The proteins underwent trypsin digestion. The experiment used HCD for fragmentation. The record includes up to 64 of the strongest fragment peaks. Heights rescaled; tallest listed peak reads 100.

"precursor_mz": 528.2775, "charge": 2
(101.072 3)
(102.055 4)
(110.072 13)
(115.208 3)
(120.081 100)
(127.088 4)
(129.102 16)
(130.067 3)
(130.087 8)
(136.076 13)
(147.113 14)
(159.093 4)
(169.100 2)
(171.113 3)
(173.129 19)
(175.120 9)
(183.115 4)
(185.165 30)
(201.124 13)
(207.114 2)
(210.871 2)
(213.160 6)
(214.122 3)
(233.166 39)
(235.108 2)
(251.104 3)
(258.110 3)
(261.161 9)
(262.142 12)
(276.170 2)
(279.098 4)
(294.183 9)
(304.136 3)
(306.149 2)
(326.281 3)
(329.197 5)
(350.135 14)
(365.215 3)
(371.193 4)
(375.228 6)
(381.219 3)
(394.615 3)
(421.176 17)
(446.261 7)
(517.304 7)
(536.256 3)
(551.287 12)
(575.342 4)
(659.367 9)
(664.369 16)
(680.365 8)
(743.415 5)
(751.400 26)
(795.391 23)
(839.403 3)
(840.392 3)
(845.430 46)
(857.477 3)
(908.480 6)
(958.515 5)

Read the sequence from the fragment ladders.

From precursor m/z 528.2775 and charge 2+, the neutral mass comes to 1054.540 Da.

y series from the C-terminal end, starting value H2O + H+ (19.018):
y1 147.113: +128.095 = K
y2 262.142: +115.029 = D
y3 375.228: +113.086 = L/I
y4 446.261: +71.033 = A
y5 517.304: +71.043 = A
y6 680.365: +163.061 = Y
y7 795.391: +115.026 = D
y8 908.480: +113.089 = L/I
Intact peptide (MH+) less the final y ion: 147.07 = F

Assigned peptide FLDYAAIDK, theoretical mass 1054.534 Da. Caveat: nothing in these steps tells L from I.

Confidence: 0.99
Assignments:
y1	147.113
y2	262.142
y3	375.228
y4	446.261
y5	517.304
y6	680.365
y7	795.391
y8	908.480
b2	261.161
y1-H2O	129.102
y1-NH3	130.087
a2	233.166
internal YA-CO	207.114
internal YA	235.108
internal DY-CO	251.104
internal DY	279.098
internal YAA	306.149
internal DYA	350.135
internal AAID	371.193
internal DYAA	421.176
Imm-F	120.081
Imm-Y	136.076